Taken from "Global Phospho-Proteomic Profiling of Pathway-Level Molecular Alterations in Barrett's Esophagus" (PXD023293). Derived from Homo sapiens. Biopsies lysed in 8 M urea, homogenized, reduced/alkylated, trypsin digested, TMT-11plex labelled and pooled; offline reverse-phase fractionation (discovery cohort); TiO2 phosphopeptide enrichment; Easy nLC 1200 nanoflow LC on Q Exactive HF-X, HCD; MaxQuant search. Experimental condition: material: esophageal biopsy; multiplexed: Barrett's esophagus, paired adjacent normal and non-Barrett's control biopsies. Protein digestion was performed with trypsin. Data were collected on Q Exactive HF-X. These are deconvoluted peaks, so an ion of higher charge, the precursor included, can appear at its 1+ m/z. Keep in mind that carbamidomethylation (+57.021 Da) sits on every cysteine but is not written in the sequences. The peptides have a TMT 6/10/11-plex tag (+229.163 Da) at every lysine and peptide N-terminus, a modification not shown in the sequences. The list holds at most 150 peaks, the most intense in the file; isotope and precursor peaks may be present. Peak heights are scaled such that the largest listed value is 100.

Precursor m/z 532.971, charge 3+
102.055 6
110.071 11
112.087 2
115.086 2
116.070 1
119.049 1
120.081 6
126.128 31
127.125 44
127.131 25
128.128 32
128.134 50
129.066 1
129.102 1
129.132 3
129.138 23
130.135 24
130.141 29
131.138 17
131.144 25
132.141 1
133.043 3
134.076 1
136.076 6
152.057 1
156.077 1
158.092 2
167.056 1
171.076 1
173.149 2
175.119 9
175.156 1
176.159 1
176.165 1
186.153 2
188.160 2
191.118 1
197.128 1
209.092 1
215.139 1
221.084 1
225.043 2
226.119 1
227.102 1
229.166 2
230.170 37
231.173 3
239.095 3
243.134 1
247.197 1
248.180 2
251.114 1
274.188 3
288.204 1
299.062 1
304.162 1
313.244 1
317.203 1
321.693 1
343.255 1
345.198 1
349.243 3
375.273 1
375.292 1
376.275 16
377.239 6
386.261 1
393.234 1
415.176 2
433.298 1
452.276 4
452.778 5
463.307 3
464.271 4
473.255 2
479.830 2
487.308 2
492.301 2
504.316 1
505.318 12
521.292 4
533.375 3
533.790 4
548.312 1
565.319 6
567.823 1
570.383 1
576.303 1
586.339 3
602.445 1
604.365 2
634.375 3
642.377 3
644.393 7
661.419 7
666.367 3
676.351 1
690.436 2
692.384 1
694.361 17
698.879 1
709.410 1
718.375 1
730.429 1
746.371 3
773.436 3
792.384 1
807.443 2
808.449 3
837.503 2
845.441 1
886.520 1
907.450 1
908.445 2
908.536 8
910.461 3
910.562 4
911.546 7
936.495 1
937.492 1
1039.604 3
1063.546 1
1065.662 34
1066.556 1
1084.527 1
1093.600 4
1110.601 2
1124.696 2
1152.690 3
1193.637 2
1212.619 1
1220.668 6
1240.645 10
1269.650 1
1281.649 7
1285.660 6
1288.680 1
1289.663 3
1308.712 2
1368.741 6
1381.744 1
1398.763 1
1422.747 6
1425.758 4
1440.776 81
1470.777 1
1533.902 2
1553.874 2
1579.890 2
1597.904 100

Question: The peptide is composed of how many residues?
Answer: Number of residues: 9.

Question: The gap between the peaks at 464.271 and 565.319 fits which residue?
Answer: Observed difference: 101.048. Matching residue: threonine (T). Residue mass: 101.048.

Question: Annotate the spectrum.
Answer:
| m/z | ion |
|---|---|
| 376.28 | y1 +K |
| 505.32 | y2 +E |
| 661.42 | y3 +R |
| 452.28 | y5^2 +LE |
| 1220.67 | y8 +STE |
| 377.24 | b1 +F |
| 464.27 | b2 +S |
| 565.32 | b3 +T |
| 694.36 | b4 +E |
| 807.44 | b5 +L |
| 936.50 | b6 +E |
| 487.31 | y2-18 |
| 644.39 | y3-17 |
| 773.44 | y4-17 |
| 886.52 | y5-17 |
| 676.35 | b4-18 |
| 349.24 | a1 |
| 666.37 | a4 |
| 102.06 | immonium E |
| 112.09 | immonium R-17 |
| 120.08 | immonium F |
| 230.17 | whole tag |
| 126.13 | tag reporter |
| 127.13 | tag reporter |
| 127.13 | tag reporter |
| 128.13 | tag reporter |
| 128.13 | tag reporter |
| 129.13 | tag reporter |
| 129.14 | tag reporter |
| 130.14 | tag reporter |
| 130.14 | tag reporter |
| 131.14 | tag reporter |
| 131.14 | tag reporter |
| 132.14 | tag reporter+i |
| 231.17 | whole tag+i |
| 452.78 | y5^2+i |
| 937.49 | b6+i |

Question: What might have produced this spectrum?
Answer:
1) FSTELEREK (confidence 0.99)